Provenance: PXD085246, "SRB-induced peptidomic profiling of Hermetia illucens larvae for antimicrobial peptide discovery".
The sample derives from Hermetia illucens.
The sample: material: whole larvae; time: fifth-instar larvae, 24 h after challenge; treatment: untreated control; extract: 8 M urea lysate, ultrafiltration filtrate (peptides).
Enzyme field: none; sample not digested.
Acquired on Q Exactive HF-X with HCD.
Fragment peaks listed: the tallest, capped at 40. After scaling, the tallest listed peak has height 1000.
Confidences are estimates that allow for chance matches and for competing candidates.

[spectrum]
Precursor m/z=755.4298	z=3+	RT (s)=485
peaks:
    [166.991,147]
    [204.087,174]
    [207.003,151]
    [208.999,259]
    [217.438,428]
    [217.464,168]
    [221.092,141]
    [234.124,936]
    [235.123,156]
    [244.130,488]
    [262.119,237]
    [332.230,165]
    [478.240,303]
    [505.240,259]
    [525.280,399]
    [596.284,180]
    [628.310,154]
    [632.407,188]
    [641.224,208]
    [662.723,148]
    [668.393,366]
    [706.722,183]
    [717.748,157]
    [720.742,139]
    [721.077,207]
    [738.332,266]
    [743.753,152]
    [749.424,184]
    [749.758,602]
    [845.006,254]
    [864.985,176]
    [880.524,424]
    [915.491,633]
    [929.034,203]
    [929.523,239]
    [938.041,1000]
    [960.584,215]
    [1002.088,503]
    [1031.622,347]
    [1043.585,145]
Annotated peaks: a2+ 234.124, internal KD 244.130, b2+ 262.119, y3+ 332.230, b4+ 505.240, y6+ 632.407, y20+++ 668.393, parent-H2O+++ 749.424, parent-NH3+++ 749.758, y17++ 845.006, y18++ 880.524, y19-H2O++ 929.034, y19-NH3++ 929.523, y19++ 938.041, y9+ 960.584, y20++ 1002.088, y10+ 1031.622
Proposed sequence: NFKDASGGKVTKAAEKATKGKK
Confidence in the match: strong
Monoisotopic mass: 2263.2648 Da
Mass error: +1.2 ppm
Explained intensity: 57%
Bond coverage: 8 of 21
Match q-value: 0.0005
Protein: Elongation factor 1-alpha (HERILL_LOCUS476, A0A411NQB1)
Protein positions: 442-463
Order taken from the database: N1-F2, S6-K12, A14-K16, A17-K19, G20-K22